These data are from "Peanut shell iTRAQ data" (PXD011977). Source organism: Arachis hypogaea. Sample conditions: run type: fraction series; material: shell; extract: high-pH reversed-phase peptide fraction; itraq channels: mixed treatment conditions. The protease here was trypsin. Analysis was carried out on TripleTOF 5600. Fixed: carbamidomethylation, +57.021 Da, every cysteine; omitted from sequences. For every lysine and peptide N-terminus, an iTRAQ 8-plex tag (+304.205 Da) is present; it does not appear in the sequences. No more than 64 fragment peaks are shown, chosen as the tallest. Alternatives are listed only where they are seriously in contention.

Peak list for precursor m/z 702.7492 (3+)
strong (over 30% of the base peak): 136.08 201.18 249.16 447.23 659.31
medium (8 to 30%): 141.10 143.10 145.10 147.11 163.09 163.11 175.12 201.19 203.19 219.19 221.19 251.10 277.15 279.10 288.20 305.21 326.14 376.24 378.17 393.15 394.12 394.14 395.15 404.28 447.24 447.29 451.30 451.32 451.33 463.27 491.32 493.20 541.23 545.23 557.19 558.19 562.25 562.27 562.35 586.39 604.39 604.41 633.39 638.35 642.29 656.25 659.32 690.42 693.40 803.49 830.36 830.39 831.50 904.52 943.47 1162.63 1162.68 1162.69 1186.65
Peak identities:
ion	m/z
y1	175.12
y2	288.20
y7	1162.68
b1	404.28
b2	491.32
b3	604.41
y9-H2O++	693.40
b3-H2O	586.39
Suggested sequence: VSLVQIPSKEELR
P(correct): 0.90
Close rivals: none in contention
Formula: C80[13C]14H164N24[15N]2O27; Mass error: -19.5 ppm; Observed mass: 2105.226 Da